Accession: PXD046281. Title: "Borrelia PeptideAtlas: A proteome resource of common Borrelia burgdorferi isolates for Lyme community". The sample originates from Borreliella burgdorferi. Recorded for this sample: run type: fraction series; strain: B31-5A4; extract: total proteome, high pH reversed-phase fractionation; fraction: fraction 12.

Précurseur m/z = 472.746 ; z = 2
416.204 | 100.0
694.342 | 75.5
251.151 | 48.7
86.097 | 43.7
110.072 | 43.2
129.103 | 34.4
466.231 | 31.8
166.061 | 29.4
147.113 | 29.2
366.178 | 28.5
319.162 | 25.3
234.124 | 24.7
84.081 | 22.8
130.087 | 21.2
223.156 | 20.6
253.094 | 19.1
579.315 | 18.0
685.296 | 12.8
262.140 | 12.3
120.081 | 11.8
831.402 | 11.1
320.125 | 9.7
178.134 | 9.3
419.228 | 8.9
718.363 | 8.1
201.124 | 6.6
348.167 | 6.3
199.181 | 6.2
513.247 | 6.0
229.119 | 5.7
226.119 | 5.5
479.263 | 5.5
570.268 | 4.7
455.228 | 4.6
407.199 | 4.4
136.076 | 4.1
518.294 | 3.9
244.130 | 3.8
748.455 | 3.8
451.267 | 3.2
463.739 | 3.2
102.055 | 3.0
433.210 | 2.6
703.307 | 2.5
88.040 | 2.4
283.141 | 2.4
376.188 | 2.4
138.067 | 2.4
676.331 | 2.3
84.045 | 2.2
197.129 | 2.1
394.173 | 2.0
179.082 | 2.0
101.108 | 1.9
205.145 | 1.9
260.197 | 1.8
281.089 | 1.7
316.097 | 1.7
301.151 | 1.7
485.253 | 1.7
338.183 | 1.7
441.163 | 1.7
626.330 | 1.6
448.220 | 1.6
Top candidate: LHFN[+0.9840]GVEK, possible; alternatively LHN[+0.9840]FGVEK, possible
Measured neutral mass: 943.477 Da
Peaks accounted for (top candidate): 84.045: imm. E-H2O; 84.081: imm. K-NH3; 86.097: imm. L/I; 101.108: imm. K; 102.055: imm. E; 110.072: imm. H; 120.081: imm. F; 129.103: y1-H2O; 130.087: y1-NH3; 147.113: y1; 201.124: int(VE-CO); 223.156: a2; 229.119: int(VE); 251.151: b2; 320.125: int(FN[+0.9840]G); 407.199: y7-H2O²⁺; 416.204: y7²⁺; 463.739: prec-H2O²⁺; 485.253: a4; 513.247: b4; 570.268: b5; 676.331: y6-H2O; 694.342: y6; 831.402: y7